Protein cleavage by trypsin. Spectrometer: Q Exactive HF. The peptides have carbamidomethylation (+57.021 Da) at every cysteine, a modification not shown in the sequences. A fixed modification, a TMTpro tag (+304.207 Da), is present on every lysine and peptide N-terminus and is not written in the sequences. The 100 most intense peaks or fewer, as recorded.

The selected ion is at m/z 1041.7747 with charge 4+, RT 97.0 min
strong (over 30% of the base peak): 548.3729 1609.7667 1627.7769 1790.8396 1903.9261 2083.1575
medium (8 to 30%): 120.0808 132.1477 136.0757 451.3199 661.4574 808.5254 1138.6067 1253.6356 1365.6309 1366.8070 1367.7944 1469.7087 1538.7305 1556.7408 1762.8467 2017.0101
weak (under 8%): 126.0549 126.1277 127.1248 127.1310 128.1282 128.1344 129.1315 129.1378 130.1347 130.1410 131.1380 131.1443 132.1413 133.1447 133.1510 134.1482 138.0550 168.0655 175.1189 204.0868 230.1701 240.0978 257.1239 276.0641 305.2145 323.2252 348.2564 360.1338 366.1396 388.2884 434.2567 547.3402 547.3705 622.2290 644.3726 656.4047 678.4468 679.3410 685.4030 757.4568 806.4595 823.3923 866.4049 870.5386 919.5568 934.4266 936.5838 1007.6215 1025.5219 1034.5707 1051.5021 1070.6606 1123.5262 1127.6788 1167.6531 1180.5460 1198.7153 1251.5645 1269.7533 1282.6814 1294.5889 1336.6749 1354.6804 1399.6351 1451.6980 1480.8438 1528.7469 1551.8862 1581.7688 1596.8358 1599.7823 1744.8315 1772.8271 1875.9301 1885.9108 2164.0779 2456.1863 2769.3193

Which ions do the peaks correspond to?
y_1 +K 451.3199 | y_2 +P 548.3729 | y_3 +L 661.4574 | y_4 +F 808.5254 | y_5 +Q 936.5838 | y_6 +A 1007.6215 | y_7 +C 1167.6531 | y_8 +D 1282.6814 | b_1 +E 434.2567 | b_2 +L 547.3402 | b_6 1025.5219 | b_7 +I 1138.6067 | b_8 +D 1253.6356 | b_9 +T 1354.6804 | b_10 +D 1469.7087 | b_11 +S 1556.7408 | b_12 +A 1627.7769 | b_13 +Y 1790.8396 | b_14 +I 1903.9261 | b_15 +L 2017.0101 | b_16 +F 2164.0779 | b_18 +YE 2456.1863 | b_21 +QQG 2769.3193 | y_5-NH3 919.5568 | b_9-H2O 1336.6749 | b_10-H2O 1451.6980 | b_11-H2O 1538.7305 | b_12-H2O 1609.7667 | b_13-H2O 1772.8271 | b_14-H2O 1885.9108 | a_3 656.4047 | a_11 1528.7469 | a_12 1599.7823 | a_13 1762.8467 | a_14 1875.9301 | QQ internal 257.1239 | DC internal 276.0641 | CAQ internal 360.1338 | F immonium 120.0808 | Y immonium 136.0757 | whole tag 305.2145 | tag reporter 126.1277 | tag reporter 127.1248 | tag reporter 127.1310 | tag reporter 128.1282 | tag reporter 128.1344 | tag reporter 129.1315 | tag reporter 129.1378 | tag reporter 130.1347 | tag reporter 130.1410 | tag reporter 131.1380 | tag reporter 131.1443 | tag reporter 132.1413 | tag reporter 132.1477 | tag reporter 133.1447 | tag reporter 133.1510 | tag reporter 134.1482

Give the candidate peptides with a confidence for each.
ELHPDEIDTDSAYILFYEQQGIDCAQFLPK
Confidence: 0.99

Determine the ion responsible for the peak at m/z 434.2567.
The peak at m/z 434.2567 is assigned to b_1, which represents the first residue (E), charge 1+.